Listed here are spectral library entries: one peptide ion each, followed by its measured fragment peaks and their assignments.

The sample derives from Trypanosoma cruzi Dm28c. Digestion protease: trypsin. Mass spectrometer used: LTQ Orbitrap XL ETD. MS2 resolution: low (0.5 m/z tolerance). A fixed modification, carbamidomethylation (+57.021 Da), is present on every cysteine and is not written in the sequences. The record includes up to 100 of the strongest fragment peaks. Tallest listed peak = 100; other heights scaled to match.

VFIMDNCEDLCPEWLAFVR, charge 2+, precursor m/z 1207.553
[421.29, 5] y3
[492.23, 7] y4
[493.20, 4]
[605.33, 10] y5
[606.42, 6]
[617.21, 3]
[634.23, 2]
[657.24, 2]
[748.32, 1]
[765.25, 4]
[774.35, 2] y6-NH3
[791.41, 14] y6
[843.35, 2]
[857.60, 3]
[859.38, 2]
[860.30, 2]
[861.42, 3]
[863.43, 2] b7-NH3
[877.45, 2]
[880.41, 2]
[883.38, 1]
[948.91, 2]
[977.14, 2]
[992.32, 3] b8-NH3
[994.38, 2]
[999.65, 3]
[1006.29, 2]
[1010.30, 2]
[1017.50, 100] y8
[1018.53, 52] y8 13C
[1019.54, 10]
[1021.44, 2]
[1022.48, 2]
[1025.50, 2]
[1028.71, 2]
[1038.27, 2]
[1075.63, 3]
[1085.22, 2]
[1089.16, 2]
[1106.34, 1] b9-H2O
[1107.78, 4]
[1124.40, 6] b9
[1125.37, 3] b9 13C
[1127.67, 2]
[1133.42, 1]
[1134.38, 2]
[1138.23, 2]
[1143.57, 4]
[1144.74, 2]
[1146.56, 2]
[1150.01, 2]
[1153.17, 2]
[1160.60, 4] y9-NH3
[1161.55, 2] y9-NH3 13C
[1175.11, 4]
[1177.55, 56] y9
[1178.51, 35] y9 13C
[1179.63, 7]
[1221.47, 2]
[1237.45, 4] b10
[1238.67, 3]
[1239.55, 2]
[1254.54, 2]
[1255.63, 2]
[1267.42, 2]
[1285.60, 3]
[1286.60, 3]
[1290.66, 14] y10
[1291.70, 8] y10 13C
[1292.58, 3]
[1306.47, 1]
[1307.45, 3]
[1352.52, 2]
[1362.40, 2]
[1363.54, 3]
[1379.55, 7] b11-H2O
[1380.52, 7] b11-NH3
[1381.44, 7] b11-NH3 13C
[1397.47, 16] b11
[1398.59, 10] b11 13C
[1399.58, 4]
[1405.68, 12] y11
[1406.56, 14]
[1407.65, 2]
[1534.82, 6] y12
[1535.81, 5] y12 13C
[1545.64, 3]
[1616.59, 2]
[1623.38, 2]
[1624.76, 2]
[1694.74, 3] y13
[1695.74, 5]
[1808.73, 5] y14
[1810.61, 5]
[1922.82, 4] b15
[1923.75, 5] y15
[1924.76, 5] y15 13C
[1993.92, 3] b16
[1994.95, 5] b16 13C
[1995.88, 4]
Estimated probability: 0.99

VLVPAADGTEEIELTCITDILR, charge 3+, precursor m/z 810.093
[312.29, 8] b3
[465.97, 6]
[492.39, 6]
[496.70, 8]
[509.42, 8]
[516.34, 43] y4
[517.40, 14] y4 13C
[551.51, 6] b6
[564.32, 7]
[569.30, 6]
[575.70, 7]
[598.59, 9] b12++
[614.33, 7]
[617.44, 43] y5
[618.46, 14] y5 13C
[637.45, 12]
[649.51, 6]
[653.48, 19]
[654.99, 9]
[663.06, 25] b13++
[667.43, 7]
[676.66, 10]
[680.62, 6]
[688.81, 7]
[692.22, 8]
[696.26, 7]
[700.35, 23]
[705.85, 7]
[714.25, 7]
[716.98, 8]
[719.24, 20]
[719.98, 14]
[720.65, 7]
[730.43, 36] y6
[731.43, 16] y6 13C
[733.47, 14]
[734.53, 7]
[735.53, 7]
[739.68, 10]
[744.66, 10]
[745.50, 7]
[752.59, 8]
[756.10, 10]
[759.39, 7]
[760.75, 12]
[761.44, 12]
[764.61, 8]
[765.49, 10]
[770.27, 27] b15++
[771.55, 14]
[774.04, 16]
[775.11, 7]
[777.93, 12]
[779.41, 20]
[782.34, 6]
[783.44, 10]
[833.50, 7]
[841.58, 20]
[857.47, 6]
[861.25, 26]
[874.20, 6]
[884.37, 8]
[890.50, 19] y7
[891.49, 14]
[902.61, 11]
[907.09, 12]
[907.90, 11]
[935.46, 7] b10-H2O
[957.16, 41] b18++
[958.03, 14]
[965.81, 7]
[991.58, 16] y8
[992.50, 18]
[1000.38, 7]
[1010.36, 8]
[1013.54, 9]
[1014.77, 9]
[1015.52, 13]
[1017.28, 11]
[1025.28, 7]
[1030.43, 8]
[1035.65, 8]
[1037.80, 7]
[1050.43, 30]
[1051.22, 17]
[1059.36, 100] y19++
[1060.17, 33]
[1071.46, 34] b20++
[1072.17, 14]
[1082.45, 12] b11
[1083.62, 10] b11 13C
[1126.60, 6]
[1127.91, 76] b21++
[1128.64, 44]
[1195.66, 8] b12
[1234.67, 9]
[1324.57, 13] b13
[1325.69, 11] b13 13C
[1438.80, 8]
[1539.47, 15]
Estimated probability: 0.99

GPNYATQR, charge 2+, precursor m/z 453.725
[155.12, 5] b2
[175.07, 8] y1
[212.10, 6]
[244.24, 5]
[246.10, 6]
[250.10, 6]
[251.15, 5]
[252.10, 11] b3-NH3
[269.13, 8] b3
[303.23, 16] y2
[310.22, 5]
[338.20, 5]
[339.18, 4]
[341.19, 6]
[342.25, 6]
[345.19, 5]
[348.28, 5]
[349.15, 5]
[350.30, 6]
[351.26, 4]
[353.17, 6]
[354.23, 5]
[359.26, 8]
[360.24, 9]
[363.10, 6]
[365.22, 6]
[366.17, 7]
[367.26, 8]
[368.24, 7]
[371.32, 6]
[372.30, 7]
[373.25, 5]
[374.43, 12]
[375.27, 9]
[376.40, 6]
[379.17, 7]
[380.27, 9]
[381.42, 6]
[383.28, 5]
[386.36, 7]
[387.37, 9]
[388.37, 6]
[389.28, 6]
[390.25, 12]
[391.20, 13]
[392.21, 6]
[393.27, 11]
[394.30, 12]
[395.27, 8]
[396.34, 13]
[397.36, 7]
[399.33, 8]
[400.40, 6]
[401.25, 10]
[402.32, 7]
[404.22, 90] y3
[405.21, 23] y3 13C
[406.22, 9]
[407.27, 18]
[408.24, 32]
[409.29, 20]
[410.33, 8]
[411.33, 6]
[412.41, 6]
[413.44, 8]
[414.24, 11] b4-H2O
[415.27, 23]
[416.46, 14]
[417.22, 13]
[418.19, 28]
[419.27, 19]
[420.25, 8]
[421.40, 17]
[422.42, 19]
[423.37, 16]
[424.28, 18]
[425.30, 36] y7++
[426.32, 26]
[427.43, 25]
[428.24, 6]
[429.44, 6]
[457.35, 6]
[458.27, 6] y4-NH3
[475.22, 100] y4
[476.27, 19] y4 13C
[486.20, 14] b5-NH3
[488.22, 5]
[503.18, 11] b5
[560.37, 8]
[580.39, 5]
[620.34, 5] y5-H2O
[638.33, 51] y5
[639.25, 13] y5 13C
[659.47, 5]
[660.38, 5]
[689.34, 7]
[693.27, 9]
[735.37, 8] y6-NH3
[752.35, 19] y6
[753.41, 10] y6 13C
Estimated probability: 0.99

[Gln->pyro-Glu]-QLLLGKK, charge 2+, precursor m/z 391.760
[129.00, 15] y1-H2O
[130.10, 6]
[147.09, 16] y1
[148.98, 23]
[166.93, 6]
[169.15, 3]
[186.09, 18]
[187.10, 3]
[197.07, 9] a2
[199.17, 5]
[204.10, 2]
[225.22, 4]
[227.14, 4]
[240.45, 3]
[249.46, 12]
[250.19, 4]
[257.17, 2]
[258.29, 2]
[261.16, 2]
[264.11, 3]
[272.21, 2]
[275.21, 6] y2
[276.18, 3]
[277.15, 3]
[278.36, 2]
[279.40, 22]
[280.18, 6]
[281.17, 3]
[282.32, 2]
[285.17, 2]
[288.24, 4]
[291.19, 3]
[292.38, 3]
[296.23, 2]
[297.39, 7]
[298.23, 3]
[299.21, 6]
[302.26, 3]
[304.14, 2]
[305.19, 4]
[306.26, 6]
[309.24, 3]
[310.22, 12] a3
[311.25, 3]
[314.26, 11] y3-H2O
[315.18, 7]
[317.28, 3]
[319.21, 3]
[328.29, 2]
[329.19, 5]
[331.17, 3]
[332.25, 100] y3
[333.30, 18]
[334.11, 3]
[335.88, 4]
[338.18, 33] b3
[339.23, 6]
[341.54, 2]
[343.39, 2]
[344.37, 3]
[345.36, 8]
[346.22, 14]
[347.17, 7]
[348.30, 3]
[349.25, 2]
[350.28, 3]
[351.30, 3]
[354.39, 2]
[355.38, 5]
[356.30, 7]
[357.18, 7]
[358.17, 3]
[359.52, 5]
[360.44, 7]
[361.26, 5]
[362.11, 4]
[363.28, 10]
[364.22, 10]
[365.21, 4]
[368.44, 3]
[374.23, 2]
[402.32, 3]
[423.37, 5]
[424.56, 3]
[427.38, 4]
[428.32, 3]
[445.33, 78] y4
[446.34, 18] y4 13C
[451.25, 7] b4
[456.47, 3]
[480.44, 3]
[502.58, 2]
[508.33, 5] b5
[522.26, 2]
[558.35, 15] y5
[559.40, 6] y5 13C
[560.45, 4]
[654.43, 13] y6-NH3
[655.59, 6] y6-NH3 13C
[676.36, 5]
Estimated probability: 0.99

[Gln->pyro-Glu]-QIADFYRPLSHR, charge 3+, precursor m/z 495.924
[175.05, 2] y1
[185.06, 2]
[187.05, 3]
[197.10, 9] a2
[201.12, 2]
[213.14, 3]
[221.06, 4]
[225.18, 4] b2
[229.15, 3]
[249.07, 6]
[268.14, 3] a3
[288.11, 2]
[296.02, 9] b3
[305.14, 12] y5++
[318.29, 2]
[320.08, 3]
[331.06, 2]
[344.09, 2]
[365.11, 13]
[366.19, 3]
[374.27, 2]
[381.32, 2]
[383.29, 35] y6++
[384.03, 2]
[385.79, 2]
[391.78, 2]
[398.18, 2]
[399.14, 11] y3
[401.17, 2]
[411.15, 27] b4
[412.31, 5] b4 13C
[415.21, 9]
[419.20, 2]
[421.21, 20] y10+++
[421.96, 3]
[428.25, 5]
[429.39, 3]
[430.37, 5]
[431.11, 3]
[432.21, 3]
[438.22, 2]
[439.24, 5]
[443.73, 2]
[444.98, 2]
[449.17, 3]
[450.34, 4]
[451.35, 4]
[452.40, 3]
[456.31, 2]
[459.14, 3]
[460.15, 2]
[461.27, 3]
[462.39, 2]
[464.85, 87] y7++
[465.74, 8]
[466.56, 2]
[467.20, 12]
[468.24, 6]
[469.48, 3]
[512.33, 3] y4
[513.43, 3]
[530.22, 7]
[538.42, 100] y8++
[539.25, 13]
[541.47, 3]
[558.23, 10] b5
[559.33, 4] b5 13C
[564.28, 2]
[573.42, 3]
[582.25, 5]
[586.93, 6]
[595.91, 71] y9++
[596.72, 15]
[602.92, 2]
[609.30, 22] y5
[610.27, 7] y5 13C
[622.45, 15] y10-H2O++
[623.46, 2]
[631.52, 42] y10++
[632.31, 3]
[635.08, 4]
[636.32, 4]
[646.35, 4]
[647.44, 2]
[653.37, 3]
[654.32, 2]
[657.63, 3]
[660.39, 3]
[675.43, 3]
[721.28, 2] b6
[723.44, 3]
[741.45, 9]
[742.42, 5]
[761.38, 11]
[762.42, 3]
[777.47, 6]
[778.50, 2]
[807.45, 4]
[877.39, 6] b7
[878.37, 3] b7 13C
Estimated probability: 0.99